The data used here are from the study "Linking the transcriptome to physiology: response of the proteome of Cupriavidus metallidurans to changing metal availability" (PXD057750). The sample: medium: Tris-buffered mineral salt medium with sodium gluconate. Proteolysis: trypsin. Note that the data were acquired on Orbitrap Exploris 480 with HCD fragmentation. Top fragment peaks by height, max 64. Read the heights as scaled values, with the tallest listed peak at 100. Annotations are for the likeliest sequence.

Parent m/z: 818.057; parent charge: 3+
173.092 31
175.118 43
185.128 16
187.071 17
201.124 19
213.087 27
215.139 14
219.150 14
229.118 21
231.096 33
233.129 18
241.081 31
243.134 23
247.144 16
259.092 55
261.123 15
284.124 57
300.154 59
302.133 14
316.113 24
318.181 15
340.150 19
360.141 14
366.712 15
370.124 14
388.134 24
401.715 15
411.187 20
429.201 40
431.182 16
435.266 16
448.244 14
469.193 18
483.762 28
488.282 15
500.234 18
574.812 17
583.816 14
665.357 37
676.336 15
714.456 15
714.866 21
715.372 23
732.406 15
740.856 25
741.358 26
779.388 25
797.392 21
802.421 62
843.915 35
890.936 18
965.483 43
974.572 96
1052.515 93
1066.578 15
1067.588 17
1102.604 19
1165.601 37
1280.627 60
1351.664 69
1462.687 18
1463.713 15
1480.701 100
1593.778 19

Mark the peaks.
175.118 is y1, 435.266 is y3, 665.357 is y5, 802.421 is y6, 401.715 is y6^2, 965.483 is y7, 1052.515 is y8, 1165.601 is y9, 1280.627 is y10, 1351.664 is y11, 676.336 is y11^2, 1480.701 is y12, 740.856 is y12^2, 1593.778 is y13, 797.392 is y13^2, 173.092 is b2, 302.133 is b3, 431.182 is b4, 1462.687 is y12-18, 284.124 is b3-18, 185.128 is int AI, 187.071 is int DA, 201.124 is int IS, 213.087 is int TE-18, 215.139 is int EL-28, 229.118 is int LD, 231.096 is int TE, 241.081 is int EE-18, 243.134 is int EL, 259.092 is int EE, 300.154 is int LDA, 316.113 is int EAD, 360.141 is int TEE, 370.124 is int EEE-18, 388.134 is int EEE, 429.201 is int ELDA, 741.358 is y12^2 iso1

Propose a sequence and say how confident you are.
1. ATEEELDAIEADISYHTELFR, probability 0.99

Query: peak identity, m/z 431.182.
m/z 431.182: b4, the first 4 residues (ATEE), charge 1+.

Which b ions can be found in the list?
b2, b3 and b4.